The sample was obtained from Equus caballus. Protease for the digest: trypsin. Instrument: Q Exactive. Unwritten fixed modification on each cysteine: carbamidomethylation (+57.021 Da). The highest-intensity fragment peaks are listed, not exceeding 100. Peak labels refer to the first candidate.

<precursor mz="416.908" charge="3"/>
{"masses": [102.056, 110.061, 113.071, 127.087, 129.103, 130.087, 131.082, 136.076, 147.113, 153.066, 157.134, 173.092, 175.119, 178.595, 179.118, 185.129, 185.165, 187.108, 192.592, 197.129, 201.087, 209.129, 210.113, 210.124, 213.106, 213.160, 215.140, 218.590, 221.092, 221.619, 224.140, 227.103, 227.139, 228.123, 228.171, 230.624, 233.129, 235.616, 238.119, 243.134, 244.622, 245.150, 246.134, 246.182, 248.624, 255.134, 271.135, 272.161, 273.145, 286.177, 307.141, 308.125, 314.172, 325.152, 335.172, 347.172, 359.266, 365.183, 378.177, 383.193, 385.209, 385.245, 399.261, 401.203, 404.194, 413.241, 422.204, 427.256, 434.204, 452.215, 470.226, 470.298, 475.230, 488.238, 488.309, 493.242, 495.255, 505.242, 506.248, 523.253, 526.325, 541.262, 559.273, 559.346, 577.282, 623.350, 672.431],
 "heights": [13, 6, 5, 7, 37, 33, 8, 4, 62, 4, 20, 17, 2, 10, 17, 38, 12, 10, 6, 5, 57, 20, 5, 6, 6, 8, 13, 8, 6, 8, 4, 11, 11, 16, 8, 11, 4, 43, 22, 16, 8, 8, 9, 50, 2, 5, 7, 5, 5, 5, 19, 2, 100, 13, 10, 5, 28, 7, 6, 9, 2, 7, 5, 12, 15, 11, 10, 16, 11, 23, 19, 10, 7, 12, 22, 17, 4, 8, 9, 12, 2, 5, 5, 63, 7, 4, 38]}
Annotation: 147.113 [y1 +K] | 246.182 [y2 +V] | 359.266 [y3 +L] | 488.309 [y4 +E] | 559.346 [y5 +A] | 672.431 [y6 +L] | 210.113 [b2^2 +K[Hex]Q] | 506.248 [b3 +S] | 577.282 [b4 +A] | 129.103 [y1-H2O] | 130.087 [y1-NH3] | 228.171 [y2-H2O] | 470.298 [y4-H2O] | 401.203 [b2-H2O] | 488.238 [b3-H2O] | 244.622 [b3-H2O^2] | 559.273 [b4-H2O] | 272.161 [int(SAL)] | 314.172 [int(LAE)] | 385.209 [int(ALAE)] | 413.241 [int(AELV)] | 427.256 [int(LAEL)] | 102.056 [imm. E]
Rank 1: K[Hex]QSALAELVK (0.90)
PTMs: a hexose on K1; Molecular formula: C54H97N13O20; Source protein: Albumin (ALB, P35747); Measured neutral mass: 1247.702 Da